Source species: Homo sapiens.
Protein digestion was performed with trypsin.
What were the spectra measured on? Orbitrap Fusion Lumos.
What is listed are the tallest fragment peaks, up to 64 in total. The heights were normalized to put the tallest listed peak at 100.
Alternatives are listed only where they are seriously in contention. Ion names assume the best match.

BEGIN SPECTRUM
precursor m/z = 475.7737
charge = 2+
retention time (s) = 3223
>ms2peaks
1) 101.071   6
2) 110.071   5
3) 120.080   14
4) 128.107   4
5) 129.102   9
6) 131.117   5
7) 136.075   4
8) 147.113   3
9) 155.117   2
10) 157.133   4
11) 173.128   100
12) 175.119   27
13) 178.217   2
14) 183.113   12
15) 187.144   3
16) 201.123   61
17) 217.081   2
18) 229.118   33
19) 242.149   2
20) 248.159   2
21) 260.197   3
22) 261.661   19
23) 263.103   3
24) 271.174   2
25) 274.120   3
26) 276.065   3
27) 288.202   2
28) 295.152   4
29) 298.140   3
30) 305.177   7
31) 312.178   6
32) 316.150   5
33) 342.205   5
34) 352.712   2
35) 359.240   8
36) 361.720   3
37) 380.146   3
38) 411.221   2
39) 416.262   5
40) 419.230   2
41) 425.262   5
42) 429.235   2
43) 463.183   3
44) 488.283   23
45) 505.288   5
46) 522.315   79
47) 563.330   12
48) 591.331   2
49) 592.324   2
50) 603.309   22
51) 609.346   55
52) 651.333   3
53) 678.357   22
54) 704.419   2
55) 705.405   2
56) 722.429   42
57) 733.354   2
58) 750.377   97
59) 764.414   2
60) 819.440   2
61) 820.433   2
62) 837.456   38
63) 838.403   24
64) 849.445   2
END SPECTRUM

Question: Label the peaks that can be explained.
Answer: 175.119 -> y1 +R, 312.178 -> y2 +H, 425.262 -> y3 +L, 522.315 -> y4 +P, 261.661 -> y4^2+, 609.346 -> y5 +S, 305.177 -> y5^2+, 722.429 -> y6 +L, 361.720 -> y6^2+, 837.456 -> y7 +D, 419.230 -> y7^2+, 229.118 -> b2 +LD, 342.205 -> b3 +L, 429.235 -> b4 +S, 295.152 -> y2-NH3, 505.288 -> y4-NH3, 591.331 -> y5-H2O, 592.324 -> y5-NH3, 704.419 -> y6-H2O, 705.405 -> y6-NH3, 352.712 -> y6-H2O^2+, 819.440 -> y7-H2O, 820.433 -> y7-NH3, 411.221 -> b4-H2O, 201.123 -> a2, 298.140 -> internal DLS-H2O, 316.150 -> internal DLS, 110.071 -> imm. H

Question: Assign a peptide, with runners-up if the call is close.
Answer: LDLSPLHR (almost certain)

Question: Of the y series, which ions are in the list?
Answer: y1, y2, y3, y4, y5, y6 and y7.

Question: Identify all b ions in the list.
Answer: b2, b3 and b4.

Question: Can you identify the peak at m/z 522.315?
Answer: The signal at m/z 522.315 corresponds to y4, namely the last 4 residues (PLHR), charge 1+.

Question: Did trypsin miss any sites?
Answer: None were missed.